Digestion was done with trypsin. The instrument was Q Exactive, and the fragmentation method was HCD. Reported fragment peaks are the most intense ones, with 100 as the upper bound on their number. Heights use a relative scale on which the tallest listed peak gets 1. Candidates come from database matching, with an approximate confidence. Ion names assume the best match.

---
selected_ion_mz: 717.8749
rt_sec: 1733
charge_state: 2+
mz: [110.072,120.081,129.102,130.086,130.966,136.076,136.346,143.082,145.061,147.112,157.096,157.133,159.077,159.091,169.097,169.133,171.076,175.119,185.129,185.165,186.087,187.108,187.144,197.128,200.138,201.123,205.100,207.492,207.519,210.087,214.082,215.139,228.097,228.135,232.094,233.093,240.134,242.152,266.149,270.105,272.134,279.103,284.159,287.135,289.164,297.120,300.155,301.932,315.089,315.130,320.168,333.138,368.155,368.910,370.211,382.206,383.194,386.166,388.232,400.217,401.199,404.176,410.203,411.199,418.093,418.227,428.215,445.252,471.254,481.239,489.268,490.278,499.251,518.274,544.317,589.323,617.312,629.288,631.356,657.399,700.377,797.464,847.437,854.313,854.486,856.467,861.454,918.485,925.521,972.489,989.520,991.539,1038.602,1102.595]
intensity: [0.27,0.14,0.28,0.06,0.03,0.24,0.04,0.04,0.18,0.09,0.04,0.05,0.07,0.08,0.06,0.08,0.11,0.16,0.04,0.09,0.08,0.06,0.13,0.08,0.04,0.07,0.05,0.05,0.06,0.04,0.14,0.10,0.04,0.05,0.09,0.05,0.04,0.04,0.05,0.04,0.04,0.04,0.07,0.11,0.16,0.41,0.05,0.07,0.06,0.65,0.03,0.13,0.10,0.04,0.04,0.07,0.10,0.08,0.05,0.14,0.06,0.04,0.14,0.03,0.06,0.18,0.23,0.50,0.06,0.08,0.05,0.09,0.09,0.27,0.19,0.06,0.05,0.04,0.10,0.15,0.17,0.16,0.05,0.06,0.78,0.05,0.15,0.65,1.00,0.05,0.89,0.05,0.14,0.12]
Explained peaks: 175.119 = y1, 289.164 = y2, 388.232 = y3, 445.252 = y4, 544.317 = y5, 657.399 = y6, 861.454 = y8, 918.485 = y9, 989.520 = y10, 1102.595 = y11, 145.061 = b2, 232.094 = b3, 333.138 = b4, 272.134 = y2-NH3, 797.464 = y8-CH4SO, 854.486 = y9-CH4SO, 925.521 = y10-CH4SO, 1038.602 = y11-CH4SO, 214.082 = b3-H2O, 315.130 = b4-H2O, 428.215 = b5-H2O, 499.251 = b6-H2O, 972.489 = b11-H2O, 186.087 = internal-AGG, 242.152 = internal-IAG, 370.211 = internal-VGVN
Leading candidate: SGSTIAGGM[+15.9949]LVGVNR, 99%
Modifications: oxidation on M9 | Elemental formula: C58H103N19O21S | Calculated monoisotopic mass: 1433.7297 Da | Error: +3.9 ppm | Cleavages seen: 12 of 14